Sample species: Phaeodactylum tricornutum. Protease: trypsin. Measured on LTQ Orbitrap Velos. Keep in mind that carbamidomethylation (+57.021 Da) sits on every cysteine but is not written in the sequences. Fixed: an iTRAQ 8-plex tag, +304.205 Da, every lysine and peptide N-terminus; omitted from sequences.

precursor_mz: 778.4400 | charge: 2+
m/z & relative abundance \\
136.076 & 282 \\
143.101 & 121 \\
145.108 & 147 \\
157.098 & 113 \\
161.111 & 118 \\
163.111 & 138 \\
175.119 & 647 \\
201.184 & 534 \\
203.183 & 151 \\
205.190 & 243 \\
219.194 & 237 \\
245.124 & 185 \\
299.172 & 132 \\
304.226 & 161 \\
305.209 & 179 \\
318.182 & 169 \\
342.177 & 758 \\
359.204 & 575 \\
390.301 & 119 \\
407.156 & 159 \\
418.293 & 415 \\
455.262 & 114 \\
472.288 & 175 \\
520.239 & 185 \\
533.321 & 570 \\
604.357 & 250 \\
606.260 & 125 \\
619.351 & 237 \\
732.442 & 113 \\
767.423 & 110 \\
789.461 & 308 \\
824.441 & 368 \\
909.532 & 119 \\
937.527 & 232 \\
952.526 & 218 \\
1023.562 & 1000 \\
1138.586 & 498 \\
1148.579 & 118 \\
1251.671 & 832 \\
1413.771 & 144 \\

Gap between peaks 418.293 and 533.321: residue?
The match is aspartate (D): gap 115.028, residue mass 115.027.

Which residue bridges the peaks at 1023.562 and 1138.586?
Measured gap 115.024 versus residue mass 115.027: a match to aspartate (D).

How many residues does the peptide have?
11 residues.

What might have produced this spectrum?
  LDAYGLFLPSR: 99%

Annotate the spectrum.
m/z 175.119: y1+
m/z 359.204: y3+
m/z 472.288: y4+
m/z 619.351: y5+
m/z 732.442: y6+
m/z 789.461: y7+
m/z 952.526: y8+
m/z 1023.562: y9+
m/z 1138.586: y10+
m/z 418.293: b1+
m/z 533.321: b2+
m/z 604.357: b3+
m/z 767.423: b4+
m/z 824.441: b5+
m/z 937.527: b6+
m/z 245.124: y2-NH3+
m/z 342.177: y3-NH3+
m/z 455.262: y4-NH3+
m/z 390.301: a1+
m/z 909.532: a6+
m/z 318.182: internal GLF
m/z 407.156: internal DAYG
m/z 136.076: imm. Y